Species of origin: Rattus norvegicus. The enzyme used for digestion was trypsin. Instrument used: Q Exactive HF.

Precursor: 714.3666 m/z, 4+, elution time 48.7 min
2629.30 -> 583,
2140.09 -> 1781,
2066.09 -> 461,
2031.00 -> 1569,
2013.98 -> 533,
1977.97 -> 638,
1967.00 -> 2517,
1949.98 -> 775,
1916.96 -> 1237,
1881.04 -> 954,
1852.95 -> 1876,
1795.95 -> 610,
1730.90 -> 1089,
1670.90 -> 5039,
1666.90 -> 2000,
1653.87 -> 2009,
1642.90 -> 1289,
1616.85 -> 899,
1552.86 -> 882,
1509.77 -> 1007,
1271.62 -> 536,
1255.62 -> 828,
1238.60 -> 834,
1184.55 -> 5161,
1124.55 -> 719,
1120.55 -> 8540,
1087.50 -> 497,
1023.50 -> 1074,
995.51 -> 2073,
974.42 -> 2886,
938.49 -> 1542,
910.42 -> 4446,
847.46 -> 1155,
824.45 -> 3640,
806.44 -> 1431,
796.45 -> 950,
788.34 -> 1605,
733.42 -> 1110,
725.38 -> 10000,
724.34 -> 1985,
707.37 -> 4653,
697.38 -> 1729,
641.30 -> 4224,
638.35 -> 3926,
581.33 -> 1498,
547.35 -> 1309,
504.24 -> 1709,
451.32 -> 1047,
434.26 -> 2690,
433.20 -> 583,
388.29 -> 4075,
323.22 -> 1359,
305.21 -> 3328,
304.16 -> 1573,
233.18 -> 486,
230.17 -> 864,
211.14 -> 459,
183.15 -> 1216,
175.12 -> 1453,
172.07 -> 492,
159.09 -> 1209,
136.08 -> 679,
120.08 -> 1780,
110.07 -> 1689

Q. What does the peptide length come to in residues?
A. It has 19 residues.

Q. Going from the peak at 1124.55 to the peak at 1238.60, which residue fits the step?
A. Observed 114.05, residue mass 114.04, matched to asparagine (N).

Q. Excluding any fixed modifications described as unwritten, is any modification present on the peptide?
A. Yes, report a TMTpro tag on the N-terminus, a TMTpro tag on K10 and oxidation on M14.

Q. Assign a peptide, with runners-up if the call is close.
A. [TMTpro]-EFGSVNGENK[TMTpro]PIWM[Oxidation]HAEER 0.99

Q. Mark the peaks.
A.
m/z 110.07: immonium H
m/z 120.08: immonium F
m/z 159.09: immonium W
m/z 172.07: internal-NG
m/z 175.12: y1
m/z 183.15: internal-PI-CO
m/z 211.14: internal-PI
m/z 304.16: y2
m/z 305.21: tag ion
m/z 433.20: y3
m/z 434.26: b1
m/z 504.24: y4
m/z 547.35: internal-NK[TMTpro]
m/z 581.33: b2
m/z 638.35: b3
m/z 641.30: y5
m/z 697.38: a4
m/z 707.37: b4-H2O
m/z 724.34: y6-CH4SO
m/z 725.38: b4
m/z 733.42: internal-GENK[TMTpro]
m/z 788.34: y6
m/z 796.45: a5
m/z 806.44: b5-H2O
m/z 824.45: b5
m/z 910.42: y7-CH4SO
m/z 938.49: b6
m/z 974.42: y7
m/z 995.51: b7
m/z 1023.50: y8-CH4SO
m/z 1087.50: y8
m/z 1120.55: y9-CH4SO
m/z 1124.55: b8
m/z 1184.55: y9
m/z 1238.60: b9
m/z 1552.86: y10-CH4SO
m/z 1616.85: y10
m/z 1642.90: a10
m/z 1653.87: b10-NH3
m/z 1666.90: y11-CH4SO
m/z 1670.90: b10
m/z 1730.90: y11
m/z 1795.95: y12-CH4SO
m/z 1881.04: b12
m/z 1916.96: y13
m/z 1967.00: y14-CH4SO
m/z 2013.98: y14-NH3
m/z 2031.00: y14

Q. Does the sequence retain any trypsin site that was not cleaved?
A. Count: 0.

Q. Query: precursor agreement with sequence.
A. The theoretical m/z is 714.3664, which gives an error of +0.3 ppm.

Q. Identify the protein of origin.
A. Kinesin light chain (Klc2, A0A8I5Y868), residues 470 to 488.

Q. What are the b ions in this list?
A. b1, b2, b3, b4, b5, b6, b7, b8, b9, b10 and b12.